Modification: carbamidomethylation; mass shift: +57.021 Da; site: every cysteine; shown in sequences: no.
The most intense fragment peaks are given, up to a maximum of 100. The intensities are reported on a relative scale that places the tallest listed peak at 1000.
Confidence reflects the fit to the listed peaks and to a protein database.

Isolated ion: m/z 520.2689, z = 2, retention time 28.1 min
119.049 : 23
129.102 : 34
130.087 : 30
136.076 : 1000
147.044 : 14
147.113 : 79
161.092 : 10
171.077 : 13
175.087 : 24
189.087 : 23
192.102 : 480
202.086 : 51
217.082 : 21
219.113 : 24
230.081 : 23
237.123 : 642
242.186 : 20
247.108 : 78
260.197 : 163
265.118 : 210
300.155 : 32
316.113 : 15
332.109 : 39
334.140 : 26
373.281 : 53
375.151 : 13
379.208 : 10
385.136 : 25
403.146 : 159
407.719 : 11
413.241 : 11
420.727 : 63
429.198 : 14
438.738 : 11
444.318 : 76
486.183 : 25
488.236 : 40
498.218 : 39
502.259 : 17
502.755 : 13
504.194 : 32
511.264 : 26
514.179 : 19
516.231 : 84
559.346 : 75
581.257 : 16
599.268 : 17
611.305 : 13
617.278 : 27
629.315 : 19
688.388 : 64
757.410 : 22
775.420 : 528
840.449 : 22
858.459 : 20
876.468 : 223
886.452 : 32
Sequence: YTSEDAILK, 99%
Modified residues: none
Elemental formula: C46H74N10O17
Share of listed intensity explained: 76%
Precursor neutral mass: 1038.523 Da
Order taken from the database: none
Fragment ions:
y1-H2O: 129.102
y1-NH3: 130.087
immonium Y: 136.076
y1: 147.113
int TS-CO: 161.092
int TS-H2O: 171.077
int TS: 189.087
int SE: 217.082
a2: 237.123
y2-H2O: 242.186
b2-H2O: 247.108
y2: 260.197
b2: 265.118
int DAI: 300.155
int EDA: 316.113
int SED: 332.109
b3-H2O: 334.140
y3: 373.281
y7-H2O++: 379.208
int SEDA: 403.146
int DAIL: 413.241
int EDAI: 429.198
y8++: 438.738
y4: 444.318
precursor-H2O++: 511.264
y5: 559.346
y6: 688.388
y7-H2O: 757.410
y7: 775.420
y8-H2O: 858.459
y8: 876.468

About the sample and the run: Sample conditions: run type: standard. MS2 fragmentation method: HCD. Source: synthetic peptides.